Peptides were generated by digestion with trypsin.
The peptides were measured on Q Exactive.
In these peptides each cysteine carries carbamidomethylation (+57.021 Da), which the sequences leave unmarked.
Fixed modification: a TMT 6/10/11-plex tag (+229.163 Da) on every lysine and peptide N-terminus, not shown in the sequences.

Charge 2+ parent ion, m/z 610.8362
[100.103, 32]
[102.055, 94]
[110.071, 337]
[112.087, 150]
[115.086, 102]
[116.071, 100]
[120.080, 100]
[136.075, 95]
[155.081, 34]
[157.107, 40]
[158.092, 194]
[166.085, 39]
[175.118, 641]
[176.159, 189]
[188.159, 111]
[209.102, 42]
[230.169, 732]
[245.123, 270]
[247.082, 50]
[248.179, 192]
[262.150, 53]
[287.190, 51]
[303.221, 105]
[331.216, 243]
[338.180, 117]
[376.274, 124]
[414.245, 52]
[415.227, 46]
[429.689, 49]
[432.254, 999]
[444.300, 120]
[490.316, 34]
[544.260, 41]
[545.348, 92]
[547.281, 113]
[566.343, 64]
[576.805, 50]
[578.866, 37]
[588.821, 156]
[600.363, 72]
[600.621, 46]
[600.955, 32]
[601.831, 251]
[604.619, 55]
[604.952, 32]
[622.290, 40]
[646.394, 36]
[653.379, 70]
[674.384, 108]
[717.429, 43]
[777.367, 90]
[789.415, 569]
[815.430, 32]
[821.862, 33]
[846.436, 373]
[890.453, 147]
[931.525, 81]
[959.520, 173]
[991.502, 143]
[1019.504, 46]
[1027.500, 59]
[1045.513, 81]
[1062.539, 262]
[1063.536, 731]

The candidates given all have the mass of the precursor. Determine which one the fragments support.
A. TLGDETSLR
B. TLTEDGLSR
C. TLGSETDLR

It is B, TLTEDGLSR.

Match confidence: high
Matched peaks:
y1: 175.12
y2: 262.15
y4: 432.25
y5: 547.28
y7: 777.37
y8: 890.45
b1: 331.22
b2: 444.30
b3: 545.35
b4: 674.38
b5: 789.42
b6: 846.44
b7: 959.52
y1-H2O: 157.11
y1-NH3: 158.09
y2-NH3: 245.12
y4-H2O: 414.25
y4-NH3: 415.23
a1: 303.22
a4: 646.39
a7: 931.53
precursor-H2O^2+: 601.83
imm E: 102.06
imm R-NH3: 112.09
cleaved tag: 230.17